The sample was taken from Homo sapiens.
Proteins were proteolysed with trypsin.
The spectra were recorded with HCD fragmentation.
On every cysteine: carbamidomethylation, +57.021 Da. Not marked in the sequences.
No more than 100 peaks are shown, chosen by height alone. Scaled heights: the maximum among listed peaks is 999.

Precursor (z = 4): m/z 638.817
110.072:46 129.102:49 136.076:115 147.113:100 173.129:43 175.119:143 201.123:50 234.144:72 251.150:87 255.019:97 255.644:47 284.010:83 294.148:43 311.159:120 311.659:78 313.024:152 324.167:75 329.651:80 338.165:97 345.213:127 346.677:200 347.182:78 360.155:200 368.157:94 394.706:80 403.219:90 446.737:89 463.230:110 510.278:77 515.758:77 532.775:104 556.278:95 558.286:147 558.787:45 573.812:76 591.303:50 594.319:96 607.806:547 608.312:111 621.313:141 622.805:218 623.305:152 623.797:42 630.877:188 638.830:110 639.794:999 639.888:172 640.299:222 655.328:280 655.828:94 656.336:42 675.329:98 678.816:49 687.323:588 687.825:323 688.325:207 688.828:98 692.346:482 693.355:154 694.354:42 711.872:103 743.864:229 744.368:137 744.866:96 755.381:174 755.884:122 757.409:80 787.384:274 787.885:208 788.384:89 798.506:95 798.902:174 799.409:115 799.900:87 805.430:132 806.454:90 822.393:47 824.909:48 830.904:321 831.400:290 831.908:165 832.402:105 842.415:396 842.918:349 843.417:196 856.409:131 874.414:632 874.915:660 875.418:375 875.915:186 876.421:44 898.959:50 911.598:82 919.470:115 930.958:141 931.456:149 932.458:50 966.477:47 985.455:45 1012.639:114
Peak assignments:
- 175.119: y1
- 558.286: y9++
- 622.805: y10++
- 687.323: y11++
- 743.864: y12++
- 787.384: y13++
- 830.904: y14++
- 874.414: y15++
- 930.958: y16++
- 966.477: y17++
- 251.150: b2
- 621.313: b5
- 311.159: b5++
- 692.346: b6
- 346.677: b6++
- 805.430: b7
- 403.219: b7++
- 446.737: b8++
- 655.328: y11-CH4SO++
- 678.816: y11-NH3++
- 711.872: y12-CH4SO++
- 755.381: y13-CH4SO++
- 798.902: y14-CH4SO++
- 822.393: y14-NH3++
- 842.415: y15-CH4SO++
- 898.959: y16-CH4SO++
- 675.329: b6-NH3
- 338.165: b6-NH3++
- 394.706: b7-NH3++
- 173.129: internal-LS-CO
- 201.123: internal-LS
- 110.072: imm. H
- 311.659: b5++ isotope
- 347.182: b6++ isotope
- 558.787: y9++ isotope
- 623.305: y10++ isotope
- 655.828: y11-CH4SO++ isotope
- 656.336: y11-CH4SO++ 2nd isotope
- 687.825: y11++ isotope
- 688.325: y11++ 2nd isotope
- 688.828: y11++ 3rd isotope
- 693.355: b6 isotope
- 694.354: b6 2nd isotope
- 744.368: y12++ isotope
- 744.866: y12++ 2nd isotope
- 755.884: y13-CH4SO++ isotope
- 787.885: y13++ isotope
- 788.384: y13++ 2nd isotope
- 799.409: y14-CH4SO++ isotope
- 831.400: y14++ isotope
- 831.908: y14++ 2nd isotope
- 842.918: y15-CH4SO++ isotope
- 843.417: y15-CH4SO++ 2nd isotope
- 874.915: y15++ isotope
- 875.418: y15++ 2nd isotope
- 875.915: y15++ 3rd isotope
- 931.456: y16++ isotope
Proposed peptide: LHNQQALSSSIEEGLRMQAM[Oxidation]HR
Reliability: low, 60%
Other candidates: LHNQQALSSSIEEGLRM[Oxidation]QAMHR (low, 40%)
The site of the modification is ambiguous.
Protein match: E3 ubiquitin-protein ligase RING1 (RING1, Q06587)
Residues: 131-152
Protein's organism: Homo sapiens